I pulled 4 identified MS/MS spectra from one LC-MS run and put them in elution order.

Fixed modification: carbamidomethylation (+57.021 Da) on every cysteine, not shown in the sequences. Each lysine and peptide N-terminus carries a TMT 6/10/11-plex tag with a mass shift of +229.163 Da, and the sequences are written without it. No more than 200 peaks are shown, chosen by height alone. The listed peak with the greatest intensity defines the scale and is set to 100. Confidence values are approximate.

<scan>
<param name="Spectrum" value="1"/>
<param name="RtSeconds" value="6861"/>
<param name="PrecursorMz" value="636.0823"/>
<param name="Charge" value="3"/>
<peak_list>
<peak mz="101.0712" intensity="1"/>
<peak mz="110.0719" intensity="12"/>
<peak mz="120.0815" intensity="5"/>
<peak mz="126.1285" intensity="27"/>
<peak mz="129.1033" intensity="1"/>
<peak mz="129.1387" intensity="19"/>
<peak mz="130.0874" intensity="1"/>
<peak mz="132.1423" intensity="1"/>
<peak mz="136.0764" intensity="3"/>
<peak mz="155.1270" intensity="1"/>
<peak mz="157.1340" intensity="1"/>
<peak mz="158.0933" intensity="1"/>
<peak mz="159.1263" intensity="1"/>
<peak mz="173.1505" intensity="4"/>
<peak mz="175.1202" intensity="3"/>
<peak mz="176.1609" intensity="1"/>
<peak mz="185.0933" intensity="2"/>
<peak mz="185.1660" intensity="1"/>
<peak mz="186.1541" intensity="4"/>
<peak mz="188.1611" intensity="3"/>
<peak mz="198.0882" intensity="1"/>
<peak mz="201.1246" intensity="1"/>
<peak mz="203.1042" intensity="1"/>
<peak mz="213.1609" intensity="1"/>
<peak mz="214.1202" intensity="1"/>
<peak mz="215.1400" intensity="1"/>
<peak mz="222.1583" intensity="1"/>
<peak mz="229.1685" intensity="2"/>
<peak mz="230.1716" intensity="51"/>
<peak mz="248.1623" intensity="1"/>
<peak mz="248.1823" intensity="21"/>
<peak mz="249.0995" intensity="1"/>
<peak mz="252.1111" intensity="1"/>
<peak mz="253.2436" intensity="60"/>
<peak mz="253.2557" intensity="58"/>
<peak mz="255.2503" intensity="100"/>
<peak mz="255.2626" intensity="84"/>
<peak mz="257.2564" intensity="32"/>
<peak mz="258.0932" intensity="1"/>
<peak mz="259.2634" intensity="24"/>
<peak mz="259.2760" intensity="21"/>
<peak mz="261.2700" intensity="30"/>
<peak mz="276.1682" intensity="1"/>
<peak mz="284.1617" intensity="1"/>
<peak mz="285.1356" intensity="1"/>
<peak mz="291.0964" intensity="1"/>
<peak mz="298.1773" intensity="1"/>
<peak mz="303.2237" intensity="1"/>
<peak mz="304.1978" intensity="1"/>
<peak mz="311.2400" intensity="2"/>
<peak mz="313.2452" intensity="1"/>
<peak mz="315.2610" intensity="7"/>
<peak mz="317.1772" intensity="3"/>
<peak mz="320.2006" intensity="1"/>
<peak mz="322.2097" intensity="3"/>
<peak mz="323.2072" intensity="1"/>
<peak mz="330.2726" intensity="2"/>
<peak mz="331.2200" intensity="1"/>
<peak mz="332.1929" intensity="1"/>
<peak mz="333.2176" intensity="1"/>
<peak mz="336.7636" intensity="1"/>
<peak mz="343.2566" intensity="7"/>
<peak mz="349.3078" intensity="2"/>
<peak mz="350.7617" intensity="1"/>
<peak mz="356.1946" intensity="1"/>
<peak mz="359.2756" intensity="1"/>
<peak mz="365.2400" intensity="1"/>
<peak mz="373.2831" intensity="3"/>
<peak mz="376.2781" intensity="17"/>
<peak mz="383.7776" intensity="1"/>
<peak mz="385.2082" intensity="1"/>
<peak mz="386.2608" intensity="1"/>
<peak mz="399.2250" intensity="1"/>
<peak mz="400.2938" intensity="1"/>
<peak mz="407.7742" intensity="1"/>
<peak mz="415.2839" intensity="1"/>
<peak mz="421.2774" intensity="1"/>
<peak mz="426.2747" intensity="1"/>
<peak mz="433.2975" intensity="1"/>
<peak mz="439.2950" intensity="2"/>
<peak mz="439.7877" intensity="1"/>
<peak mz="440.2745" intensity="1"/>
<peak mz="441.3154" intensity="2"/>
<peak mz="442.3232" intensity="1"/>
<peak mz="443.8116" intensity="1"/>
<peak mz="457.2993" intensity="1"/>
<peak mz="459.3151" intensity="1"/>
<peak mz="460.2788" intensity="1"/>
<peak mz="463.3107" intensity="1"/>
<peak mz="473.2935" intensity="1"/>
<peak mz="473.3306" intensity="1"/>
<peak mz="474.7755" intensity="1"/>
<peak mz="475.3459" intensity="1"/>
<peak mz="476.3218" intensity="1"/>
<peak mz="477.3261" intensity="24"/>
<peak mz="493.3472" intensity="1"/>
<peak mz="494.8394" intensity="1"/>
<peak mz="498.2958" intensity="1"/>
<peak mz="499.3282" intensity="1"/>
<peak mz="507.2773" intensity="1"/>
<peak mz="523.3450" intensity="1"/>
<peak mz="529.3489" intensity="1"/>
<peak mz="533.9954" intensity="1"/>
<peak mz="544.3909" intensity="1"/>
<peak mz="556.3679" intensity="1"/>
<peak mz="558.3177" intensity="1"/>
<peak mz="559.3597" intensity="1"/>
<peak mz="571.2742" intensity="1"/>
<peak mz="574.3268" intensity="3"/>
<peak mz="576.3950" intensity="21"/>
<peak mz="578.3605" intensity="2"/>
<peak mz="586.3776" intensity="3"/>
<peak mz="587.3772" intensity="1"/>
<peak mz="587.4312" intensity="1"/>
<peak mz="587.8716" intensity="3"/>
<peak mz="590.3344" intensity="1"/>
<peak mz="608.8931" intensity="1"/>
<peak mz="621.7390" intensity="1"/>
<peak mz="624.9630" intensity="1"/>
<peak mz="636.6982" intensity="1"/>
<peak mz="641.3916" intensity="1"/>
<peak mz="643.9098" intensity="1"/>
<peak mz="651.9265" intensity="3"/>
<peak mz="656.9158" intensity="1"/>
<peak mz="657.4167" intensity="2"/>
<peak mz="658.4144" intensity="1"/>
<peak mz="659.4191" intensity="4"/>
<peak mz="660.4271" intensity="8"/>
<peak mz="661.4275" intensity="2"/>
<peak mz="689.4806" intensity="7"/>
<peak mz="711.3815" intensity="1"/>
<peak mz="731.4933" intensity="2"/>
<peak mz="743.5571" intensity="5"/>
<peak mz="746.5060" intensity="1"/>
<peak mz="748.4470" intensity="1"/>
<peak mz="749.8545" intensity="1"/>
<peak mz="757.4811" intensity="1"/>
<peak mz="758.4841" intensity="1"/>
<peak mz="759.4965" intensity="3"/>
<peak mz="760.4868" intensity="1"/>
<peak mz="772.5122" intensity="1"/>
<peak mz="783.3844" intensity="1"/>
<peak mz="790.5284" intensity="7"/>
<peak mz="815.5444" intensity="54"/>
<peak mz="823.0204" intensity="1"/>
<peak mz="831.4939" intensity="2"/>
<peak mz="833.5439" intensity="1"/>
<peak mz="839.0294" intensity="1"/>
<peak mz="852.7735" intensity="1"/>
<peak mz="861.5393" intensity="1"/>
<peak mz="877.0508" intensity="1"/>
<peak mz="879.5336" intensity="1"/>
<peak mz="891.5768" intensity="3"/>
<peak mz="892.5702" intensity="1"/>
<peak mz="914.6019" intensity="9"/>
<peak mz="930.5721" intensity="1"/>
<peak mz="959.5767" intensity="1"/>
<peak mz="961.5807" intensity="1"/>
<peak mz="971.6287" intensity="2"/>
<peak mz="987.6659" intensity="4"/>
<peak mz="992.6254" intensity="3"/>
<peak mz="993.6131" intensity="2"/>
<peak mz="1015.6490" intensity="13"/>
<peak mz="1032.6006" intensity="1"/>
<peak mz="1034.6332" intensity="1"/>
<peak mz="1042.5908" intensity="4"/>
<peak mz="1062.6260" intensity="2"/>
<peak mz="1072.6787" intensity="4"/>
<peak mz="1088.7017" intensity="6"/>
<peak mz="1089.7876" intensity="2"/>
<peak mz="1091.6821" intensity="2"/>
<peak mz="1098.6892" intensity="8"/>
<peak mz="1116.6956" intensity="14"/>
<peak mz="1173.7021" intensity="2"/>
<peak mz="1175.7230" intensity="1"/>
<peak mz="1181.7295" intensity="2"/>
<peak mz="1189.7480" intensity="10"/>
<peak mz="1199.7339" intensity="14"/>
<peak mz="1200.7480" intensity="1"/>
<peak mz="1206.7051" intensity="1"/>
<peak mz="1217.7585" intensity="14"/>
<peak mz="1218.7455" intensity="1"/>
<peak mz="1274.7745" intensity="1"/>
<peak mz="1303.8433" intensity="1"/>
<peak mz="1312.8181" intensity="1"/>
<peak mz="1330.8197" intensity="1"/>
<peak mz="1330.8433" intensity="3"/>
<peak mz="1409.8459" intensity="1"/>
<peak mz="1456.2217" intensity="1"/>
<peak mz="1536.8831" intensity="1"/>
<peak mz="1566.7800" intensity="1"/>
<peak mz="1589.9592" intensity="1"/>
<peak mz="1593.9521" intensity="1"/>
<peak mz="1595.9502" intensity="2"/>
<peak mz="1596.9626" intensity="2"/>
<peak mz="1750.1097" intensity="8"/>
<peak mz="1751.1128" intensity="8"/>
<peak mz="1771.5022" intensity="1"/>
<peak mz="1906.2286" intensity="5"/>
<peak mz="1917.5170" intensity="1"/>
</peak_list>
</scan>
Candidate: LKDVTTTIVTK (99%)
Formula: C78[13C]12H159N16[15N]3O24
Precursor mass error: +6.9 ppm
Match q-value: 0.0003
Fragment annotation: 126.1285 -> tag reporter, 129.1387 -> tag reporter, 230.1716 -> tag ion, 315.2610 -> a1, 343.2566 -> b1, 350.7617 -> b2^2, 376.2781 -> y1, 459.3151 -> y2-18, 477.3261 -> y2, 499.3282 -> b5-18^2, 576.3950 -> y3, 656.9158 -> b8-18^2, 657.4167 -> b8-17^2, 689.4806 -> y4, 772.5122 -> y5-18, 790.5284 -> y5, 815.5444 -> b3, 891.5768 -> y6, 992.6254 -> y7, 1098.6892 -> b6-18, 1217.7585 -> b7, 1330.8433 -> b8, 1906.2286 -> prec

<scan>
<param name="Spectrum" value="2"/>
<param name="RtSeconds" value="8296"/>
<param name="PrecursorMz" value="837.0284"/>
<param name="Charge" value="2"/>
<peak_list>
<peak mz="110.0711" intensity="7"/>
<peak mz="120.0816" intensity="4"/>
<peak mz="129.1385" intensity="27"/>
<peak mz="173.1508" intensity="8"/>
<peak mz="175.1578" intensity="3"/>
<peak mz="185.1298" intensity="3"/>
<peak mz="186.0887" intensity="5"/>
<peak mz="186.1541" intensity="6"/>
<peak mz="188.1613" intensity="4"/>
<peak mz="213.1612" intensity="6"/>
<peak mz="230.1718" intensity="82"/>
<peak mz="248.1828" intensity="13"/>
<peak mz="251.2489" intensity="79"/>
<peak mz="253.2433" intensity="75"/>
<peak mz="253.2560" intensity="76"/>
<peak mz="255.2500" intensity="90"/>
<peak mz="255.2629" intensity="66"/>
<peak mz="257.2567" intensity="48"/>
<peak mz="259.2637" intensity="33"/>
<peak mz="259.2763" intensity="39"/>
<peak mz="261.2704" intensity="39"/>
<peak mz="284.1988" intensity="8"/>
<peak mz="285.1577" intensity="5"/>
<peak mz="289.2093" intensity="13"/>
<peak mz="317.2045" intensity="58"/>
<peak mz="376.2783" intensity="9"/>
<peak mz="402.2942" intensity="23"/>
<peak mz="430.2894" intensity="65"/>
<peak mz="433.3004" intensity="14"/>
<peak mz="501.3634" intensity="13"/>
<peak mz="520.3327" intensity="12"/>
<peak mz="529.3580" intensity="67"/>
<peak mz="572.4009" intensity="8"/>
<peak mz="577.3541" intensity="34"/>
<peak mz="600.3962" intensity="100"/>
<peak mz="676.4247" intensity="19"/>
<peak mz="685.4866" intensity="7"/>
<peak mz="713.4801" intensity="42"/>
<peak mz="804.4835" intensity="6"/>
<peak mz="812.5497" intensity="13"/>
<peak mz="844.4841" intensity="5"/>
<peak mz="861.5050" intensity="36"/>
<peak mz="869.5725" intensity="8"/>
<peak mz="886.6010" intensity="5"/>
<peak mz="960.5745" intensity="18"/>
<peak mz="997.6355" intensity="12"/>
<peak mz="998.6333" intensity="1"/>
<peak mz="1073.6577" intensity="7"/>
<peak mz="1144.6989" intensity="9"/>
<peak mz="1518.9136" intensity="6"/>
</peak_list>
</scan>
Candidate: SLVAIVGQVGSGK (99%)
Formula: C69[13C]8H135N17[15N]2O21
Precursor mass error: +8.0 ppm
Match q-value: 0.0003
Species: Mytilus galloprovincialis
Fragment annotation: 129.1385 -> tag reporter, 185.1298 -> internal AI, 186.0887 -> internal GQ, 213.1612 -> internal LV, 230.1718 -> tag ion, 284.1988 -> internal LVA, 285.1577 -> internal VGQ, 289.2093 -> a1, 317.2045 -> b1, 376.2783 -> y1, 402.2942 -> a2, 430.2894 -> b2, 433.3004 -> y2, 501.3634 -> a3, 520.3327 -> y3, 529.3580 -> b3, 572.4009 -> a4, 577.3541 -> y4, 600.3962 -> b4, 676.4247 -> y5, 685.4866 -> a5, 713.4801 -> b5, 804.4835 -> y6, 812.5497 -> b6, 844.4841 -> y7-17, 861.5050 -> y7, 869.5725 -> b7, 960.5745 -> y8, 997.6355 -> b8, 998.6333 -> b8 isotope, 1073.6577 -> y9, 1144.6989 -> y10

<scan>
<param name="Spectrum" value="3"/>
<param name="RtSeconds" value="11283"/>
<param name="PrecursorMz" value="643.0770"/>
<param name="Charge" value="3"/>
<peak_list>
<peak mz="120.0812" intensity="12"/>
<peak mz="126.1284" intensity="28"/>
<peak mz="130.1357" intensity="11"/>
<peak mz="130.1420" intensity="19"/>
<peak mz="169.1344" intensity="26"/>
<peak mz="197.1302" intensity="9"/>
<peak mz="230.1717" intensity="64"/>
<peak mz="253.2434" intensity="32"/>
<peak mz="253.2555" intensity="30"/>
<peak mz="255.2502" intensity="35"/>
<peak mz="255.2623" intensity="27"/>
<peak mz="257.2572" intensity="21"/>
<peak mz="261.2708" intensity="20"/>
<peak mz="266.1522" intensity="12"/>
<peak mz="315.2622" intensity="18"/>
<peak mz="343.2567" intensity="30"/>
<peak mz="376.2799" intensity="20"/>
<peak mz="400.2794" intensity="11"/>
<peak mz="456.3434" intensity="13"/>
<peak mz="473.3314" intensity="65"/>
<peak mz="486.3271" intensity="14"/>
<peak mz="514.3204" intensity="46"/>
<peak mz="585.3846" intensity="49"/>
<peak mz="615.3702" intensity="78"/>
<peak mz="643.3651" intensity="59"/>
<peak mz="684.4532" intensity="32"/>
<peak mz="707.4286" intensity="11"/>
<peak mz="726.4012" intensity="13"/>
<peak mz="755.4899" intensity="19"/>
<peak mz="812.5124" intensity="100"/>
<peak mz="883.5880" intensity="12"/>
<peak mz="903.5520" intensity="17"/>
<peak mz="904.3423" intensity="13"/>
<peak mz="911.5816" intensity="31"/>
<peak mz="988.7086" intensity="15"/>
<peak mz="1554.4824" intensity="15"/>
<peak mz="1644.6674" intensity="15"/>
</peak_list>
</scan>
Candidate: LLEVAGVLPVSFPK (99%)
Formula: C87[13C]8H157N17[15N]2O22
Precursor mass error: +6.8 ppm
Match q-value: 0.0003
Species: Mytilus galloprovincialis
Fragment annotation: 120.0812 -> Imm-F, 126.1284 -> tag reporter, 130.1357 -> tag reporter, 130.1420 -> tag reporter, 169.1344 -> internal PV-28, 197.1302 -> internal PV, 230.1717 -> tag ion, 315.2622 -> a1, 343.2567 -> b1, 376.2799 -> y1, 456.3434 -> b2, 473.3314 -> y2, 585.3846 -> b3, 684.4532 -> b4, 707.4286 -> y4, 755.4899 -> b5, 812.5124 -> b6, 883.5880 -> a7, 903.5520 -> y6, 911.5816 -> b7

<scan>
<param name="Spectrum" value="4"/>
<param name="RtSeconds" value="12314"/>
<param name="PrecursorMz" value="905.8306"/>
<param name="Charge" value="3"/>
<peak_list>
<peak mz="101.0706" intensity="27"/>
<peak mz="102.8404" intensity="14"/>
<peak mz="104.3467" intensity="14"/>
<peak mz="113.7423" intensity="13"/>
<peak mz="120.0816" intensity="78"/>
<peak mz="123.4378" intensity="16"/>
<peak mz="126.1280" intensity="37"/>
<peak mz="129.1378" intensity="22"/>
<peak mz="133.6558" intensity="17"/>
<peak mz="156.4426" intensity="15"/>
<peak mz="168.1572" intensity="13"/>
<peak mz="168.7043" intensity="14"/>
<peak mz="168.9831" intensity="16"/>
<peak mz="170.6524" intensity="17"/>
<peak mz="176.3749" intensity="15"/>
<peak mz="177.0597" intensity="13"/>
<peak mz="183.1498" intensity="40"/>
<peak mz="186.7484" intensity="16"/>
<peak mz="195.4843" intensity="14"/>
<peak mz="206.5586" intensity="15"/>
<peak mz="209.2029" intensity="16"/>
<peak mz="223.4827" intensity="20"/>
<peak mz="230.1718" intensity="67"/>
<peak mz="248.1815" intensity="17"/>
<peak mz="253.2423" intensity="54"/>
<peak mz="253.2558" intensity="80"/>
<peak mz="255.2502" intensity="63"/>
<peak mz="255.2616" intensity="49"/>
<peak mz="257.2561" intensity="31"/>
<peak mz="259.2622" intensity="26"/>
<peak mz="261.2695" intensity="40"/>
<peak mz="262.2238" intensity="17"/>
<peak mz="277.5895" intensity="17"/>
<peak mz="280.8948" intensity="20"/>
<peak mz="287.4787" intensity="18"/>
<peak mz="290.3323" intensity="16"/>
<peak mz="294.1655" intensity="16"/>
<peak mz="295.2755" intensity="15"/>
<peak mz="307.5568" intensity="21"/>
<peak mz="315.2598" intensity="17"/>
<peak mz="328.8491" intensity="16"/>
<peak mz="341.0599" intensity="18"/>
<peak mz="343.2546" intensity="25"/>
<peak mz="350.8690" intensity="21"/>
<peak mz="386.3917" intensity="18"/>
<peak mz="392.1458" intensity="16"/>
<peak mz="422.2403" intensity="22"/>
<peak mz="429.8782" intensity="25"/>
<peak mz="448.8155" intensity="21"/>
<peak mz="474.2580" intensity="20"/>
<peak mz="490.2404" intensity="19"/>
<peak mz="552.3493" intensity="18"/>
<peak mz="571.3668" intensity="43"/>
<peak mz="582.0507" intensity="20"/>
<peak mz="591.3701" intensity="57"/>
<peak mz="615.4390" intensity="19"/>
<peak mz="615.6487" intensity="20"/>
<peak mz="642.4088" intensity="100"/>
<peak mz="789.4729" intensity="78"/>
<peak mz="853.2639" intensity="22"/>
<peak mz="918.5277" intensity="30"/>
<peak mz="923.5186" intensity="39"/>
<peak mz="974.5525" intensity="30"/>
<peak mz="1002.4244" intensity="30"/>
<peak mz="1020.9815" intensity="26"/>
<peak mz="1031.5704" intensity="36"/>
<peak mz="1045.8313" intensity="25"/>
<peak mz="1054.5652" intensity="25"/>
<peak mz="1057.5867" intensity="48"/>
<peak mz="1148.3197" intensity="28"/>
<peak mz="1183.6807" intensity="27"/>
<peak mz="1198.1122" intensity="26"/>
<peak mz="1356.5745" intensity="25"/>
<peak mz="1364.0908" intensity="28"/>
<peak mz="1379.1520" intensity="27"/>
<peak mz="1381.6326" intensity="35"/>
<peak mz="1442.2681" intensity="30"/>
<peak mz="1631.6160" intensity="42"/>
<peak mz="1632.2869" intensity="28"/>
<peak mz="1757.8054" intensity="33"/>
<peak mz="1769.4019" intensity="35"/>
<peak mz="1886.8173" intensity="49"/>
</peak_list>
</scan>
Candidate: LIDAFQGTPLQTFMGFQNTK (90%)
Formula: C119[13C]8H197N27[15N]2O34S
Precursor mass error: +7.1 ppm
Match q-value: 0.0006
Species: Mytilus galloprovincialis
Fragment annotation: 101.0706 -> Imm-Q, 120.0816 -> Imm-F, 126.1280 -> tag reporter, 129.1378 -> tag reporter, 230.1718 -> tag ion, 315.2598 -> a1, 343.2546 -> b1, 571.3668 -> b3, 591.3701 -> y3, 642.4088 -> b4, 789.4729 -> b5, 923.5186 -> y6, 974.5525 -> b7, 1054.5652 -> y7, 1057.5867 -> b8-18

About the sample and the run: Source organism: Mytilus galloprovincialis. Sample details: material: oocytes; multiplexed conditions: seawater control, DMSO 1.5 M, ethylene glycol 1.5 M, each cryoprotectant with flash freezing or monitored slow freezing; fraction: 8. The peptides result from digestion with trypsin. Data acquired on LTQ Orbitrap Elite.